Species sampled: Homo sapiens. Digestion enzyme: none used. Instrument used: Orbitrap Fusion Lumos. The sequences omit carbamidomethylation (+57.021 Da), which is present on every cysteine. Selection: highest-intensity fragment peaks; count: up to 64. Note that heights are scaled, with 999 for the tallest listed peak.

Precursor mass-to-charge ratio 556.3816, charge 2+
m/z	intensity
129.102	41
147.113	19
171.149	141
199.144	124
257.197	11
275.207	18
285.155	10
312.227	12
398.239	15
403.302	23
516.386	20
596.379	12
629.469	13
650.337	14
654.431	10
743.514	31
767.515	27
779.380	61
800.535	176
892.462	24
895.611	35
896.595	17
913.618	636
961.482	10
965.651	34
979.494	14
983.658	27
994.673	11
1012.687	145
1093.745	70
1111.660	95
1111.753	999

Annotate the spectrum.
147.113,y(1) +K
275.207,y(2) +K
403.302,y(3) +K
516.386,y(4) +I
629.469,y(5) +I
743.514,y(6) +N
800.535,y(7) +G
913.618,y(8) +L
1012.687,y(9) +V
199.144,b(2) +VV
312.227,b(3) +L
596.379,b(6) +GNI
965.651,b(9) +IKK
129.102,y(1)-H2O
257.197,y(2)-H2O
896.595,y(8)-NH3
171.149,a(2)
1111.753,parent
285.155,internal LGN
398.239,internal LGNI

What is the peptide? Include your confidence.
#1 VVLGNIIKKK (prob. 0.99)

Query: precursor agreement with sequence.
Computed m/z 556.3817, giving -0.2 ppm error.

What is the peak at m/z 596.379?
That peak, m/z 596.379, is b(6): the first 6 residues (VVLGNI), charge 1+.

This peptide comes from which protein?
Voltage-gated potassium channel subunit beta-2 (KCNAB2, Q13303), residues 97 to 106.